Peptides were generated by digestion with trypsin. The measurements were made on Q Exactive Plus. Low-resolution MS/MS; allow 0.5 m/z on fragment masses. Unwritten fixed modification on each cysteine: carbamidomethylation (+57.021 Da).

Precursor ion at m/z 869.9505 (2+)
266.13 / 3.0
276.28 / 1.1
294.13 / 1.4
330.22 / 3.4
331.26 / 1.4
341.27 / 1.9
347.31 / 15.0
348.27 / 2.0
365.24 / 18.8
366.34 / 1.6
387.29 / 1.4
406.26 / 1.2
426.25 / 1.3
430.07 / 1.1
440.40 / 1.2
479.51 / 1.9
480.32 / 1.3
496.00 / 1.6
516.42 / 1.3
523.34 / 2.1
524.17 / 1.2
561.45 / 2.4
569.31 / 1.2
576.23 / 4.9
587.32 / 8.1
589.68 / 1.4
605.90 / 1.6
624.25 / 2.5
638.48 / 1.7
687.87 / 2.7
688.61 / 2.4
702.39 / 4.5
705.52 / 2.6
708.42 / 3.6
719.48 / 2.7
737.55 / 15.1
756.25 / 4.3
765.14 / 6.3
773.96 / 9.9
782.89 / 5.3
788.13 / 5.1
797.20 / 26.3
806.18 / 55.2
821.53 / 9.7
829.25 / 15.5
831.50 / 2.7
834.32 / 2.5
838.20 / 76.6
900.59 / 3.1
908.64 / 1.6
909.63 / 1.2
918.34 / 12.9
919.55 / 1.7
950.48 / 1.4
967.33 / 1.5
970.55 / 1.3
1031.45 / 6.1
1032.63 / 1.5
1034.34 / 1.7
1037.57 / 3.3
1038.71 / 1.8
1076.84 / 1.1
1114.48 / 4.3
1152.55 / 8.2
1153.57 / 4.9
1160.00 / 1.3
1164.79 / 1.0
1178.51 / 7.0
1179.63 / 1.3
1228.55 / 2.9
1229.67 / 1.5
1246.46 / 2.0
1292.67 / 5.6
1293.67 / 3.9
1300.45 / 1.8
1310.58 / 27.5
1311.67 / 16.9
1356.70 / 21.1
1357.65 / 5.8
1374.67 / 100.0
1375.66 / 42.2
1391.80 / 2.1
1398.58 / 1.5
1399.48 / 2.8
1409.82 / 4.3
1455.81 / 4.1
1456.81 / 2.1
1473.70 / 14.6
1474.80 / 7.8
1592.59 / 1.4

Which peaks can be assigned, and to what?
587.32: y_5
702.39: y_6 +D
918.34: y_8 +SE
1031.45: y_9 +I
1178.51: y_10 +F
1374.67: y_12 +PV
687.87: y_12^2
1473.70: y_13 +V
737.55: y_13^2
806.18: y_14^2 +H
365.24: b_3 +KHV
561.45: b_5 +PV
708.42: b_6 +F
821.53: b_7 +I
1037.57: b_9 +SE
1152.55: b_10 +D
1356.70: y_12-H2O
347.31: b_3-H2O
797.20: b_14^2 or y_14-H2O^2
366.34: b_3 13C
1032.63: y_9 13C
1038.71: b_9 13C
1153.57: b_10 13C
1179.63: y_10 13C
1375.66: y_12 13C
1474.80: y_13 13C

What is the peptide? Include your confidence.
KHVPVFISEDM(ox)VGHK
Assignment confidence: almost certain